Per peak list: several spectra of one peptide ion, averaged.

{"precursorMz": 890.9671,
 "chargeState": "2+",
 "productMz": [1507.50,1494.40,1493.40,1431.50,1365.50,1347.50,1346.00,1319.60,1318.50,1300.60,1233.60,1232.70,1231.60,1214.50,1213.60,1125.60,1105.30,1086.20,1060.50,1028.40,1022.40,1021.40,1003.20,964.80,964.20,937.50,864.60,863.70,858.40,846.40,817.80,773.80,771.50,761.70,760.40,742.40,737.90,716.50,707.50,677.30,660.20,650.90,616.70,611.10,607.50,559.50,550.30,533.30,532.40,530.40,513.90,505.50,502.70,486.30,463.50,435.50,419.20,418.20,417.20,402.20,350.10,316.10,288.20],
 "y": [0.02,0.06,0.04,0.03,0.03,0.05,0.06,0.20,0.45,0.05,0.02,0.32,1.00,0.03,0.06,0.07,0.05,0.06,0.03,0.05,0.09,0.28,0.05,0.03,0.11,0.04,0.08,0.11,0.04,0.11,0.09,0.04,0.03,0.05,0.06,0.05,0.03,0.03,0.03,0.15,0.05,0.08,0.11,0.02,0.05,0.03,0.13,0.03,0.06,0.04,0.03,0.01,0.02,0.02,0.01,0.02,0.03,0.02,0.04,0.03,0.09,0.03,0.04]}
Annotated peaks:
ion	m/z
y2 +LR	288.20
y3 +E	417.20
y4 +L	530.40
y5 +F	677.30
y6 +W	863.70
y7 +T	964.20
y8 +G	1021.40
y10 +PL	1231.60
y10++	616.70
y11 +S	1318.50
y12++ +I	716.50
b3 +SFD	350.10
b5 +IS	550.30
b7 +PL	760.40
y6-NH3	846.40
y10-H2O	1213.60
y11-H2O	1300.60
b7-H2O	742.40
y6 M+1	864.60
y8 M+1	1022.40
y10-H2O M+1	1214.50
y10 M+1	1232.70
y11 M+1	1319.60
First choice: SFDISPLGTWFLELR
Confidence in the match: 0.99
Alternatives: n/a
Modifications: none
Molecular formula: C85H125N19O23
Calculated monoisotopic mass: 1779.9196 Da
Matched intensity: 71%
Source protein: Oxysterol-binding protein homolog C2F12.05c (SPBC2F12.05c, O14340)
Protein's organism: Schizosaccharomyces pombe
Stretches of unproven order: S1-D3, P6-L7, L14-R15

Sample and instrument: The biological source of the sample is Schizosaccharomyces pombe. The fragmentation method was CID. The fragment scans are low resolution (about ±0.5 m/z).